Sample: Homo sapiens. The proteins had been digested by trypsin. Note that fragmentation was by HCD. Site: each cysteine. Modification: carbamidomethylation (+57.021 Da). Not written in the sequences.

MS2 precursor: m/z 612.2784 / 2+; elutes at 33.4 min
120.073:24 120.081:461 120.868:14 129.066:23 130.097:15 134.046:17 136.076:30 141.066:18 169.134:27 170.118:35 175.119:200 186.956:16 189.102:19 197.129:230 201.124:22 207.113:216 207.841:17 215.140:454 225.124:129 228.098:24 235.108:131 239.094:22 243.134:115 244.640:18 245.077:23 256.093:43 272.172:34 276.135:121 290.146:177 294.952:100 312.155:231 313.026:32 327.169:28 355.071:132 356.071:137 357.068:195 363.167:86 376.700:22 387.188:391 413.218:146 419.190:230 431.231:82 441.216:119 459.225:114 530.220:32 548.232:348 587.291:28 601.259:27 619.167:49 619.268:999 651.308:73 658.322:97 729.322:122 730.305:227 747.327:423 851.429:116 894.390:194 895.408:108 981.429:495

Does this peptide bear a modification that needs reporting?
No modification to report.

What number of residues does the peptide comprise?
Number of residues: 10.

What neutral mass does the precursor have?
First m/z − 1.00728, then × 2: 1222.542 Da.

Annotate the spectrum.
175.119,y1
290.146,y2
419.190,y3
548.232,y4
619.268,y5
747.327,y6
981.429,y8
243.134,b2
530.220,y4-H2O
601.259,y5-H2O
729.322,y6-H2O
730.305,y6-NH3
225.124,b2-H2O
459.225,b4-H2O
658.322,b6-H2O
215.140,a2
207.113,AY-CO internal
235.108,AY internal
245.077,ED internal
363.167,AYQ internal
136.076,imm. Y

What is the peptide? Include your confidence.
ELAYQAEEDR (secure)